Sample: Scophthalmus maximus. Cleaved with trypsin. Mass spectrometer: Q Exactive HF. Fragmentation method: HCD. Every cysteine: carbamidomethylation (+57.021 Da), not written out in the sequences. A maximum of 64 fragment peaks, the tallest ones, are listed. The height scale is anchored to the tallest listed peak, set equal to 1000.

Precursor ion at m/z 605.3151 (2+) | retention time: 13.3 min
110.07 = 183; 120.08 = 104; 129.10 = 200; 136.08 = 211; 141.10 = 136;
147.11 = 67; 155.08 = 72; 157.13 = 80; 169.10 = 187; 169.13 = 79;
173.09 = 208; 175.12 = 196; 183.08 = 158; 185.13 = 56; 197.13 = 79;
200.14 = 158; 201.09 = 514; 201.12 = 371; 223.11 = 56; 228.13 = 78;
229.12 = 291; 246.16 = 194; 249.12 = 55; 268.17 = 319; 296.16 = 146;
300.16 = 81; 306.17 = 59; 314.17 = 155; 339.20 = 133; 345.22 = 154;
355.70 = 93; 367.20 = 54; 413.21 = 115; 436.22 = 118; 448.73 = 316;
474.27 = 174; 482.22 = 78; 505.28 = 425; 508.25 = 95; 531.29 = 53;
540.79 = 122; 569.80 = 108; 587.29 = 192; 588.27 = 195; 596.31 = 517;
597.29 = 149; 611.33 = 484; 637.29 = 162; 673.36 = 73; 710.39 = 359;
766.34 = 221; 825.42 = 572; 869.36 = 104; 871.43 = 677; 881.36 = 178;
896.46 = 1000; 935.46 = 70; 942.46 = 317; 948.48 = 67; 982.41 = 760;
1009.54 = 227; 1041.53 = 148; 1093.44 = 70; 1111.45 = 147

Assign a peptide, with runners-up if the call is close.
* EAIADVHEGIR	99%

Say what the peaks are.
110.07 → H immonium
157.13 → internal AI-CO
173.09 → a_2
175.12 → y_1
183.08 → b_2-H2O
185.13 → internal AI
201.09 → b_2
296.16 → b_3-H2O
300.16 → internal IAD
306.17 → y_5^2
314.17 → b_3
345.22 → y_3
355.70 → y_6^2
367.20 → b_4-H2O
413.21 → y_7^2
448.73 → y_8^2
474.27 → y_4
482.22 → b_5-H2O
505.28 → y_9^2
540.79 → y_10^2
596.31 → prec-H2O^2
611.33 → y_5
710.39 → y_6
825.42 → y_7
896.46 → y_8
1009.54 → y_9